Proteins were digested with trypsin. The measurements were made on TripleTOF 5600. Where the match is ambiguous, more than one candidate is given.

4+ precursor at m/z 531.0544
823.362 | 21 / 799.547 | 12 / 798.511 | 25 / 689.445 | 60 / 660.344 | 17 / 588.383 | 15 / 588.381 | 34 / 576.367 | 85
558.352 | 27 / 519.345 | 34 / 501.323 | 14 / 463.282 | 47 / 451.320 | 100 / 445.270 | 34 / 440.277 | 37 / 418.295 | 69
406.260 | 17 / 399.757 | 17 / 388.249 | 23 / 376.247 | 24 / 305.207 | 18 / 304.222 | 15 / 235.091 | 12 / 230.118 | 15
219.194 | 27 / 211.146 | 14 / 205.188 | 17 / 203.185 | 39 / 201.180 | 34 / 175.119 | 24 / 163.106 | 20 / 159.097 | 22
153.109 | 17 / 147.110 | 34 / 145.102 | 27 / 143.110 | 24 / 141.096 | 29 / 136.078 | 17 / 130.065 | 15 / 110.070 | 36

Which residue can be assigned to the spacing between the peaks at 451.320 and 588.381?
The gap amounts to 137.061; the matching residue is histidine (H) at residue mass 137.059.

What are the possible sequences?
{"(+304.21)-ASLLLC(+45.99)GSDLPLHK(+304.21)": 0.99}

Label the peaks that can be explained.
* 110.070 = immonium H
* 376.247 = b1
* 399.757 = y4²⁺
* 445.270 = b2-H2O
* 451.320 = y1
* 463.282 = b2
* 558.352 = b3-H2O
* 576.367 = b3
* 588.381 = y2
* 660.344 = y9²⁺
* 689.445 = b4
* 798.511 = y4